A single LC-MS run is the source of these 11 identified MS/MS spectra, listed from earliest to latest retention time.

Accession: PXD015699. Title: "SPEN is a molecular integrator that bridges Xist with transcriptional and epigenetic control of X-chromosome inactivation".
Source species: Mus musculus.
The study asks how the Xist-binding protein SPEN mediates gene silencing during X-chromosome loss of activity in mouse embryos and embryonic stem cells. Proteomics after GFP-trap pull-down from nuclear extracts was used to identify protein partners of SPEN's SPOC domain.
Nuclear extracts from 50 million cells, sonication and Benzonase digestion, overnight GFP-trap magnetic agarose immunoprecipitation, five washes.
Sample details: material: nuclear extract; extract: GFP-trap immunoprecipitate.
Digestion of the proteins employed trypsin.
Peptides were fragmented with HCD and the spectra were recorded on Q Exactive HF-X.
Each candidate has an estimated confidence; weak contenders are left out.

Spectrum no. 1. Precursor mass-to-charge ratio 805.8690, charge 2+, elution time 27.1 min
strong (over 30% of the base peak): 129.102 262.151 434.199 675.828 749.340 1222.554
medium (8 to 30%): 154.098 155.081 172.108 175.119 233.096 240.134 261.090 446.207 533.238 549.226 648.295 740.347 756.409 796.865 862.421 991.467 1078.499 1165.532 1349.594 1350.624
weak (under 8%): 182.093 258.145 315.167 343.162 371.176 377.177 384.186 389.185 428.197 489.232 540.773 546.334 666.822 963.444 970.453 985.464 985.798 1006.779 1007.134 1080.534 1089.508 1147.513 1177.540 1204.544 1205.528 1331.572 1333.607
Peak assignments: y2 at 262.15; y13++ at 675.83; y12 at 1222.55; y4 at 434.20; y7 at 749.34; y8 at 862.42; y10 at 1078.50; y11 at 1165.53; a2 at 233.10; y5 at 549.23; EK-H2O internal at 240.13; y9 at 991.47; y6 at 648.30; b2 at 261.09; prec-H2O++ at 796.87; y14++ at 740.35; b4 at 446.21; b13 at 1349.59; y1 at 175.12; b5 at 533.24; b11 at 1177.54; y13-H2O++ at 666.82; b3 at 389.19; EK internal at 258.15; b4-H2O at 428.20; y12-H2O at 1204.54; b9 at 963.44; y12-NH3 at 1205.53; b3-H2O at 371.18; EKG internal at 315.17; y11-H2O at 1147.51; y3 at 377.18; b13-H2O at 1331.57
Ranking:
#1 MEKGSSELTVDGDSR (confidence 99%)
Matched intensity: 73%; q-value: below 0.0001; Species: Mus musculus

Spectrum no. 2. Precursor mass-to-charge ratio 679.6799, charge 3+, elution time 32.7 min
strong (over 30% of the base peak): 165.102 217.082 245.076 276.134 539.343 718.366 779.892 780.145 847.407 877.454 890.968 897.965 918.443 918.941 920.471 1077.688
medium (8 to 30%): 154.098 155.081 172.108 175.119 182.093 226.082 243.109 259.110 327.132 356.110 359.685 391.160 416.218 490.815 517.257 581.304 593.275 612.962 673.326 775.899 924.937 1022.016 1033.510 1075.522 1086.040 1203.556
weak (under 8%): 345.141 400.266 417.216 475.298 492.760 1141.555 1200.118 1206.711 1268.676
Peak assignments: y9++ at 539.34; y9 at 1077.69; y15++ at 897.97; b2-NH3 at 226.08; b2 at 243.11; y8++ at 490.82; y10 at 1206.71; y3 at 400.27
Ranking:
#1 NQDEESQEPPELLKRPK (confidence 90%)
Matched intensity: 20%; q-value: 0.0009; Species: Mus musculus

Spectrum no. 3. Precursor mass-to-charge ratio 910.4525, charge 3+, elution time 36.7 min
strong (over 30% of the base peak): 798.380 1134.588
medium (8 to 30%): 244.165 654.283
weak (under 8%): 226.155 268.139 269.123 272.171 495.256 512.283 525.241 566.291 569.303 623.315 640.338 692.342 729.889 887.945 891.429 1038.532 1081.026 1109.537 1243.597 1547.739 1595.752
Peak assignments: b14++ at 798.38; y13 at 1134.59; b5 at 654.28; y2 at 244.17; b25++ at 1243.60; b14 at 1595.75; y22++ at 1038.53; b22++ at 1109.54; y6 at 569.30; b21++ at 1081.03; y5 at 512.28; b12++ at 692.34; b4 at 525.24; y7-NH3 at 623.32; y2-H2O at 226.16; y5-NH3 at 495.26; y7 at 640.34; b2 at 268.14; PGN internal at 269.12
Ranking:
#1 (pyro)-QRQEEPPPGPQRPDPPASAAAGPGNPK (confidence 90%)
Matched intensity: 92%; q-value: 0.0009; Species: Mus musculus

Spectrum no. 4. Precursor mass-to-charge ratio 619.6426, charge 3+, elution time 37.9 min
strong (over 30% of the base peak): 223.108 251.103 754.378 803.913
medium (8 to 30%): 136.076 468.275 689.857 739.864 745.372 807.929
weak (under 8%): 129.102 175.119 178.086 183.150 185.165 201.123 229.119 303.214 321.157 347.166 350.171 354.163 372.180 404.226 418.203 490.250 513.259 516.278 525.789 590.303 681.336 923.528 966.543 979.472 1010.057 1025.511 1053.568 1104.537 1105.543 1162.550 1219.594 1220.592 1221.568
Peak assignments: a2 at 223.11; y13++ at 803.91; y12++ at 754.38; b2 at 251.10; y11++ at 689.86; imm(Y) at 136.08; y7++ at 468.28; y12-H2O++ at 745.37; y1-H2O at 129.10; VE internal at 229.12; y2-NH3 at 201.12; b3 at 350.17; y8++ at 525.79
Ranking:
#1 SYVEAQEDYLRREAK (confidence 90%)
Matched intensity: 77%; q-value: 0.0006; Species: Mus musculus

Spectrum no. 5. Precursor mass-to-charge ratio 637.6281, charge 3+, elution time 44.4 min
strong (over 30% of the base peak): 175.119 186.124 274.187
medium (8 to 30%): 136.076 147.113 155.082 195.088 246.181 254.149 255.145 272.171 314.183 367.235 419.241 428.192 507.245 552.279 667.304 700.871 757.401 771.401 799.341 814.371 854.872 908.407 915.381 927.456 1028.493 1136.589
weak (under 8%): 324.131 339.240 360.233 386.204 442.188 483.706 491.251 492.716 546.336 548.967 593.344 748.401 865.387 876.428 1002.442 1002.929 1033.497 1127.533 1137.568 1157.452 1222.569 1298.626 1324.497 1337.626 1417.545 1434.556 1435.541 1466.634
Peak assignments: y2 at 274.19; y1 at 175.12; b2 at 186.12; y6 at 814.37; y8 at 1028.49; imm(Y) at 136.08; y7 at 927.46; y4 at 552.28; GH internal at 195.09; y5 at 667.30; y14-NH3++ at 854.87; b3 at 314.18; b4-NH3 at 428.19; y13++ at 799.34; b9++ at 492.72; b9-H2O++ at 483.71; b8++ at 442.19; y11 at 1337.63
Ranking:
#1 GKQMEDGHTLFDYDVR (confidence 99%)
Matched intensity: 57%; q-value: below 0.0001; Species: Mus musculus

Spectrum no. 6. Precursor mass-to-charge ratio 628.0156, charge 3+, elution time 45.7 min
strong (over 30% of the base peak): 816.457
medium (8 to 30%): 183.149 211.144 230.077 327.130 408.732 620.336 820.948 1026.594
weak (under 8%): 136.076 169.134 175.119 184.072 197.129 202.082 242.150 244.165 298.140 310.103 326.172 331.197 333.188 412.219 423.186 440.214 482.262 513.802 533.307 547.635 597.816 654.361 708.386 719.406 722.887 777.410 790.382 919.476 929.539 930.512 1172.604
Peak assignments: y15++ at 820.95; y1 at 175.12; y13++ at 722.89; b2 at 242.15; y11++ at 597.82; y12++ at 654.36; y15+++ at 547.64; y3 at 333.19
Ranking:
#1 IQPVHIMTSVSSLRGTR (confidence 90%)
Matched intensity: 10%; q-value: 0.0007; Species: Mus musculus
Looks chimeric with: NDPLPVSTVGTR (2+), giving b2 at 230.08; b3 at 327.13; b4 at 440.21; y5 at 533.31; y6 at 620.34; y7 at 719.41; y8 at 816.46; y9 at 929.54; y10 at 1026.59

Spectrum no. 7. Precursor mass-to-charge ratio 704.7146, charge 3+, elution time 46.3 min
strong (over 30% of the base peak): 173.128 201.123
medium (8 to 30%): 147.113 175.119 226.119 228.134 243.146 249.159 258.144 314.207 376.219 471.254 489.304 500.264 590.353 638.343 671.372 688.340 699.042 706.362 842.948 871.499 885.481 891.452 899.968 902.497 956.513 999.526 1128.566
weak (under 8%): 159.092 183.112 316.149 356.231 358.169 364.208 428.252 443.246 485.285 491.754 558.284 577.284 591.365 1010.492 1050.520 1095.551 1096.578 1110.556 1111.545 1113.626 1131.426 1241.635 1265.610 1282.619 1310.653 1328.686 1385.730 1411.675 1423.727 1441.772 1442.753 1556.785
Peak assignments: a2 at 173.13; b2 at 201.12; y1 at 147.11; prec-NH3+++ at 699.04; y9 at 999.53; y5 at 590.35; b6 at 671.37; y3 at 376.22; y15++ at 842.95; y16++ at 899.97; y16-NH3++ at 891.45; y8 at 885.48; y9++ at 500.26; y10 at 1128.57; y17++ at 956.51; b8 at 871.50; y2-NH3 at 258.14; b3 at 314.21; NK internal at 243.15; LN internal at 228.13; y4 at 489.30; LNKD internal at 471.25; y6++ at 364.21; y12 at 1328.69; y11 at 1241.64; y10-NH3 at 1111.55; b4 at 428.25; y8++ at 443.25; y10-H2O at 1110.56; y9-NH3++ at 491.75; b2-H2O at 183.11; b10 at 1113.63; DLS internal at 316.15; LNK internal at 356.23; b10-NH3 at 1096.58; y14 at 1556.79; b13 at 1385.73; y13 at 1441.77
Ranking:
#1 SLLNKDLSLENGTHTLTQK (confidence 99%)
Matched intensity: 77%; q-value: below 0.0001; Species: Mus musculus

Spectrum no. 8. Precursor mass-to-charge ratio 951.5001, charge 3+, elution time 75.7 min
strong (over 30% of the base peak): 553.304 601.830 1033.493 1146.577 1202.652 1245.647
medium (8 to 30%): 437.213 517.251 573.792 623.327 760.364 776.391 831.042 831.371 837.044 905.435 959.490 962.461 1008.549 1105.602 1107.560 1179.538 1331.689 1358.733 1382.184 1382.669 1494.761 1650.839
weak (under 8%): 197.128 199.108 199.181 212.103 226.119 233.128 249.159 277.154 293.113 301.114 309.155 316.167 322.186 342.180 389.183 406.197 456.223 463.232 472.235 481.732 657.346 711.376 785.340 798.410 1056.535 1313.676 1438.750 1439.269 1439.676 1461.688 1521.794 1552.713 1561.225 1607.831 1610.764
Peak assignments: y11 at 1202.65; y11++ at 601.83; b10 at 1033.49; b11 at 1146.58; b12 at 1245.65; y10++ at 553.30; y10 at 1105.60; b11++ at 573.79; y9 at 1008.55; b10++ at 517.25; b13 at 1358.73; b15 at 1650.84; b12++ at 623.33; y13 at 1494.76; b7 at 776.39; b8 at 905.44; y12 at 1331.69; b9 at 962.46; b4 at 437.21; y12-H2O at 1313.68; LY-CO internal at 249.16; LY internal at 277.15; YE internal at 293.11; y12-H2O++ at 657.35; y7 at 798.41; y14 at 1607.83; b14 at 1521.79; b9++ at 481.73; y6 at 711.38; b3 at 322.19; LYE internal at 406.20; LHDP internal at 463.23
Ranking:
#1 ALHDPLEEGALVLYEPPPLSAHDQLK (confidence 99%)
Matched intensity: 73%; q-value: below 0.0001; Species: Mus musculus

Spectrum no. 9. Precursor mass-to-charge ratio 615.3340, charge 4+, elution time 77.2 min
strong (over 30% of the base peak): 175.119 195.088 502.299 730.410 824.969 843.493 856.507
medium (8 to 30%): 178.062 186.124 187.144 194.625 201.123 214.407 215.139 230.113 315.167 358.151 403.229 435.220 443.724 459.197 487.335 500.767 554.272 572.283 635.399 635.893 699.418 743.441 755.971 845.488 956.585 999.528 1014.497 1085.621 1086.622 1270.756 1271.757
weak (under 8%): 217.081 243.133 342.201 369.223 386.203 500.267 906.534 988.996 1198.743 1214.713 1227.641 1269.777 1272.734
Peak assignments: y15++ at 856.51; y11++ at 635.40; b2 at 230.11; y4 at 487.34; y13++ at 755.97; y10 at 1198.74; y11 at 1269.78
Ranking:
#1 TQDTDSVSNLQAELKEVLALRK (confidence 90%)
Matched intensity: 10%; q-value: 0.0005; Species: Mus musculus
Looks chimeric with: GHYTIGKEIIDLVLDR (3+), giving y1 at 175.12; b2 at 195.09; b3 at 358.15; y3 at 403.23; b4 at 459.20; y4 at 502.30; b5 at 572.28; y6 at 730.41; y7 at 843.49; b9 at 999.53; y9 at 1085.62; b11 at 1227.64

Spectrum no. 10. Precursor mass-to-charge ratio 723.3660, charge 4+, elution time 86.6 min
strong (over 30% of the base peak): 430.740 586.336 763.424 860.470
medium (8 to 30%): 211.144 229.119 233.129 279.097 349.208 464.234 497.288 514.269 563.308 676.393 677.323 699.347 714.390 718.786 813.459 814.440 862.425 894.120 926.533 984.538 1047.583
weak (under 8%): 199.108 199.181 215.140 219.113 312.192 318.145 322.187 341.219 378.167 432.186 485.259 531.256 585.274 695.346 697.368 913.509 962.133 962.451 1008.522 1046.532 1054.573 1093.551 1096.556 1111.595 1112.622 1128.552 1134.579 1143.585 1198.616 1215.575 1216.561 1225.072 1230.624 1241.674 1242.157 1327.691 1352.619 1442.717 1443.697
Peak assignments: y8 at 860.47; y8++ at 430.74; y7 at 763.42; b13-H2O++ at 699.35; y6 at 676.39; y5 at 563.31; y4 at 464.23; y3 at 349.21; b2 at 219.11; PYGN internal at 432.19; PYGNV internal at 531.26; y25-H2O++ at 1327.69; y11 at 1230.62; y9 at 1046.53; PYG internal at 318.15
Ranking:
#1 AFPYGNVAFPHLTSSAPSWPSLVDTTK (confidence 90%)
Matched intensity: 36%; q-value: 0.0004; Species: Mus musculus

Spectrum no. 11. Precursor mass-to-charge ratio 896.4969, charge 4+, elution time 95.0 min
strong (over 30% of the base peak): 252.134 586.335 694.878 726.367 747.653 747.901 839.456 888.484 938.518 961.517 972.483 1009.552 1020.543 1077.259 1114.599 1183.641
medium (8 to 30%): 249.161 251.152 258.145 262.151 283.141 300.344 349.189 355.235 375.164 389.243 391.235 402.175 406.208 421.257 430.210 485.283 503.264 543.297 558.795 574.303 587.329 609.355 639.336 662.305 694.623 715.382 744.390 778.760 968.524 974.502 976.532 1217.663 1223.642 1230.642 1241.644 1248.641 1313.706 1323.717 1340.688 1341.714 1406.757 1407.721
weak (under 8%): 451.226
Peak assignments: y29+++ at 1114.60; y20++ at 1183.64; y7 at 839.46; y6 at 726.37; y9 at 1009.55; y8 at 938.52; b11++ at 609.36; y23++ at 1340.69; y5 at 639.34; y2-H2O at 258.15; y3 at 389.24; LGLH internal at 421.26; b3 at 355.24
Ranking:
#1 LQLGLHLQGKEPSYLERLEQLQAVLSSYLEK (confidence 90%)
Matched intensity: 34%; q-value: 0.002; Species: Mus musculus